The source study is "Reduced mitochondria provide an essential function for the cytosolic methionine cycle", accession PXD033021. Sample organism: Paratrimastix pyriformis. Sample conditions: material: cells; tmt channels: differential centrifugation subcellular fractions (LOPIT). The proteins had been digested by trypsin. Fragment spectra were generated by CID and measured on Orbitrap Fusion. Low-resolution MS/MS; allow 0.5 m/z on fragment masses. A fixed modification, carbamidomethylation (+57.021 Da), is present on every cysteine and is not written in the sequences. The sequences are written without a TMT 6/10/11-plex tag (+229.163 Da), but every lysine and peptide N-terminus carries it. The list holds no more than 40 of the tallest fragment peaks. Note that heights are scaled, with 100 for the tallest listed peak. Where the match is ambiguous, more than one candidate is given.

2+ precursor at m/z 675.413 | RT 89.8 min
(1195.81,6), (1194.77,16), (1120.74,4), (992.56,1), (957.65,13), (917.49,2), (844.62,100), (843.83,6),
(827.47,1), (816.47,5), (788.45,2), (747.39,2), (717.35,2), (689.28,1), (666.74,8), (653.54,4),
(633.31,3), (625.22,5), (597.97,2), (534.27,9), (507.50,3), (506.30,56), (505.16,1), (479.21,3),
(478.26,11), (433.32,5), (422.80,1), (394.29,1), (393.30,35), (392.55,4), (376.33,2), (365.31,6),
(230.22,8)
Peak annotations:
376.33 y1
433.32 y2
534.27 y3
633.31 y4
747.39 y5
844.62 y6
957.65 y7
393.30 b1
506.30 b2
717.35 b4
816.47 b5
917.49 b6
827.47 y6-17
478.26 a2
394.29 b1 isotope
Possible sequences:
* YIPNVTGK [high, 99%]
Modifications: only the fixed ones | Elemental formula: C57[13C]8H106N12[15N]2O16 | Monoisotopic mass: 1348.8120 Da | Explained intensity: 76% | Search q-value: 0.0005 | From protein: Highly reducing polyketide synthase sdnO (PAPYR_8743, A0ABQ8UFG9) | Protein's organism: Paratrimastix pyriformis | Measured neutral mass: 1348.811 Da | Residues the ladder does not order: none